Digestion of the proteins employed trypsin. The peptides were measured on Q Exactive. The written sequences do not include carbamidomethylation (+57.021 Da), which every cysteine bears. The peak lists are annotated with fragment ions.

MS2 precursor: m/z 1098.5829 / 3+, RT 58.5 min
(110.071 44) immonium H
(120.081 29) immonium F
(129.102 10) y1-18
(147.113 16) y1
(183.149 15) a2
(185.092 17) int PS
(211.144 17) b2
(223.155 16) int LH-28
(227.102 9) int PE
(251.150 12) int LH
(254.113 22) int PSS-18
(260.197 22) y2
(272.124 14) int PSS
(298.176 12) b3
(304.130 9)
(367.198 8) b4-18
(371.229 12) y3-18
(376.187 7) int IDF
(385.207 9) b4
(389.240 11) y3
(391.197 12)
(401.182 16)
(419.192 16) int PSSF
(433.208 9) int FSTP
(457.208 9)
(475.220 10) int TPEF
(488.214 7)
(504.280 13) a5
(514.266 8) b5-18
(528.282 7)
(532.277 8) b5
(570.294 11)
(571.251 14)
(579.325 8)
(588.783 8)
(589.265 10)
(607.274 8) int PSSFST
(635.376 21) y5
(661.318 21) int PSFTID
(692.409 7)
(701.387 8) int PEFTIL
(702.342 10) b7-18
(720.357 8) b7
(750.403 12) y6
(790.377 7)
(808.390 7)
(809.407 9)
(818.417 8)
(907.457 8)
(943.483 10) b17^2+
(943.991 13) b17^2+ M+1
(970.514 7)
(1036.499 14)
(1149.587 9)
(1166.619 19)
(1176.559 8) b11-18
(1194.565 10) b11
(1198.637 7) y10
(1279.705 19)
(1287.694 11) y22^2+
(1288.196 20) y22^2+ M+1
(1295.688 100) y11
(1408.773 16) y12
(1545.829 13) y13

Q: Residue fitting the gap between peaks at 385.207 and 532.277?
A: Difference 147.070, in line with phenylalanine (F) (residue mass 147.068).

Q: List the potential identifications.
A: IPSSFSTPEFTILNTLHIPSFTIDFVEIK
Confidence in the match: 99%
Competing matches: none